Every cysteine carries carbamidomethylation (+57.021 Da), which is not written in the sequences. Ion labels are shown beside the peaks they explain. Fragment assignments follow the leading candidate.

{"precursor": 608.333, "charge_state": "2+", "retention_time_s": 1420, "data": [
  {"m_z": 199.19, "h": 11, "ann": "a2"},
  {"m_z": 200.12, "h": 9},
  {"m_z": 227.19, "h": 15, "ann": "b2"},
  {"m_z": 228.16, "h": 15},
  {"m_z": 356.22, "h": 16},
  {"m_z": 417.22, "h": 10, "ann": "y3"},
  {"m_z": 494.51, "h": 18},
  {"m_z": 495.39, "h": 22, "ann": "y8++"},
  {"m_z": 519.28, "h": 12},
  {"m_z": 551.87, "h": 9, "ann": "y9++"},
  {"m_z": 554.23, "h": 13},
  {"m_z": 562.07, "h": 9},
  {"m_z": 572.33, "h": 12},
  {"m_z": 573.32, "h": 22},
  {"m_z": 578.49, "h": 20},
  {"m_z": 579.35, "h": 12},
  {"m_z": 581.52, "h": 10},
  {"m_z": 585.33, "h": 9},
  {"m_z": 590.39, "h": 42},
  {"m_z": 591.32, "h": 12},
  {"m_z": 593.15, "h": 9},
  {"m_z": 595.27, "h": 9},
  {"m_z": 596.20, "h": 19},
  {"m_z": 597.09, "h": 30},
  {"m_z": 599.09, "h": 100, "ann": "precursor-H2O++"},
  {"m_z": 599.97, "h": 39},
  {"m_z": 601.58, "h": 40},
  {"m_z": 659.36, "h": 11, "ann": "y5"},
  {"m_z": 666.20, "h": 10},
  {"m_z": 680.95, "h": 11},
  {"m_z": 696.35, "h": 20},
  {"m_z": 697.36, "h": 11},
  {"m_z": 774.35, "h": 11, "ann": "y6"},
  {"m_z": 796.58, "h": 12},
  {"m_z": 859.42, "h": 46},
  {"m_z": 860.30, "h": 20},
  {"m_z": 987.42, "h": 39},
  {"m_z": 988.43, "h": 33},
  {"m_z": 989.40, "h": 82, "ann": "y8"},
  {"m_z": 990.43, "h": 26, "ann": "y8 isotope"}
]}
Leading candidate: IISQDEILER (confidence 99%)
Modifications: none
Molecular formula: C52H90N14O19
Intensity explained: 34%
Backbone bonds with an ion: 5 of 9
Protein match: Peroxisomal bifunctional enzyme (EHHADH, F7C8J8)
Protein's organism: Equus caballus
Observed mass: 1214.651 Da

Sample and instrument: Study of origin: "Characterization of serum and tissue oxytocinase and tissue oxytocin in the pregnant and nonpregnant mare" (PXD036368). Derived from Equus caballus. Digested with trypsin. What were the spectra measured on? Orbitrap Fusion. Fragment masses are of low resolution, good to about 0.5 m/z.